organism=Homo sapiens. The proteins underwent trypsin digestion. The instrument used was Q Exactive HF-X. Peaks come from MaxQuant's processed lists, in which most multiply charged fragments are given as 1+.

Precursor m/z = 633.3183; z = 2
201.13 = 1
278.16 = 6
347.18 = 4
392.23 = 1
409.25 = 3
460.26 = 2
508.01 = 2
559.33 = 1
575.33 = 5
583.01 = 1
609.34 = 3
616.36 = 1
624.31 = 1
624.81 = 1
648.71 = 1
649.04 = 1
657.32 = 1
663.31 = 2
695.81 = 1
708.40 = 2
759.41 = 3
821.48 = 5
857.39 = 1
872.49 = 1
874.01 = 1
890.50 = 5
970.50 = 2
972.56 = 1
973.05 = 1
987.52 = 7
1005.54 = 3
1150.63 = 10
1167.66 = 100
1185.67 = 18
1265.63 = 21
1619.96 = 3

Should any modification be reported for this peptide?
Affirmative: a heavy SILAC label on R1, phosphorylation on S3 and a heavy SILAC label on R10.

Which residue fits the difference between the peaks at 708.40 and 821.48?
Gap: 113.08 | Match: leucine or isoleucine (L/I) | Residue mass: 113.08

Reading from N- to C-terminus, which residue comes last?
R, that is, arginine.

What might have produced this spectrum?
R[Label:13C(6)]DS[Phospho]IVAELDR[Label:13C(6)]
Confidence in the match: 99%

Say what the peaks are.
{"b2": 278.16, "b3-H3PO4": 347.18, "y3-NH3": 392.23, "y3": 409.25, "b4-H3PO4": 460.26, "b5-H3PO4": 559.33, "y5": 609.34, "precursor-H2O(2+)": 624.31, "precursor-NH3(2+)": 624.81, "y6": 708.40, "b7-H3PO4": 759.41, "y7": 821.48, "b7": 857.39, "b8-H3PO4": 872.49, "y8-H3PO4": 890.50, "b9-H3PO4": 987.52, "y9-H3PO4": 1005.54, "precursor": 1265.63}

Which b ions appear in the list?
b2 and b7.

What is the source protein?
Coatomer subunit epsilon (COPE, O14579), residues 97 to 106.

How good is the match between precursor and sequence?
Against the calculated m/z of 633.3180, the error is +0.4 ppm.

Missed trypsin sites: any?
No.